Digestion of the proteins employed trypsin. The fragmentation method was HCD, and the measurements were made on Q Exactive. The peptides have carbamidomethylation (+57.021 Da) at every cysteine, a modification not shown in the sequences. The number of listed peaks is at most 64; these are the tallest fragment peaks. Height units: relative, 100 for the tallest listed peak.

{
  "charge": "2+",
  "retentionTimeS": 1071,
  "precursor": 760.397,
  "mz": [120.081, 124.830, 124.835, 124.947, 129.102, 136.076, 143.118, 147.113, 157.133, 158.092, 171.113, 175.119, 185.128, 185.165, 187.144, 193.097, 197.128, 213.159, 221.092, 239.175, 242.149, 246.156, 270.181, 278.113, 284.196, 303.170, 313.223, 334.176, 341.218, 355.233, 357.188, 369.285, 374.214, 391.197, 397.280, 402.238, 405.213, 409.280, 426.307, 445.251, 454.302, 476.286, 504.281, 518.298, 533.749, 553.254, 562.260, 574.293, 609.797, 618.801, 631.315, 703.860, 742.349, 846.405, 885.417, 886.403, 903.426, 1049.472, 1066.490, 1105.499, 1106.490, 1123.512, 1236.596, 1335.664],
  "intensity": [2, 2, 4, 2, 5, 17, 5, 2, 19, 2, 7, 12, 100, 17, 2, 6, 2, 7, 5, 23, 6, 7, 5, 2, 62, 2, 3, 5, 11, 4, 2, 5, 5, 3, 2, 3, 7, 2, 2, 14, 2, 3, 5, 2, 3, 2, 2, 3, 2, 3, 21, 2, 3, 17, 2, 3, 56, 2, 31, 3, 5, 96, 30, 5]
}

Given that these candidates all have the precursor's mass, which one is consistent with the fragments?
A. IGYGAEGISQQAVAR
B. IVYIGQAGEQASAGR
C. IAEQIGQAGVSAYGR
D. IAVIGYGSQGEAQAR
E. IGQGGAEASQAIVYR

Candidate D, IAVIGYGSQGEAQAR. Ion matches (b and y): 6 for A, 4 for B, 4 for C, 20 for D and 3 for E.

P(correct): 99%
Labelled peaks: imm Y at 136.076, internal AV-CO at 143.118, a2 at 157.133, y1-NH3 at 158.092, internal AV at 171.113, y1 at 175.119, b2 at 185.128, internal VI-CO at 185.165, internal GY-CO at 193.097, internal VI at 213.159, internal GY at 221.092, y2 at 246.156, internal VIG at 270.181, internal GYG at 278.113, b3 at 284.196, internal IGY at 334.176, internal AVIG at 341.218, y3-NH3 at 357.188, a4 at 369.285, y3 at 374.214, internal IGYG at 391.197, b4 at 397.280, a5 at 426.307, y4 at 445.251, b5 at 454.302, y10²⁺ at 533.749, y11-H2O²⁺ at 553.254, y11²⁺ at 562.260, y5 at 574.293, y12-H2O²⁺ at 609.797, y12²⁺ at 618.801, y6 at 631.315, y14²⁺ at 703.860, y7-NH3 at 742.349, y8 at 846.405, y9-H2O at 885.417, y9-NH3 at 886.403, y9 at 903.426, y10-NH3 at 1049.472, y10 at 1066.490, y11-H2O at 1105.499, y11-NH3 at 1106.490, y11 at 1123.512, y12 at 1236.596, y13 at 1335.664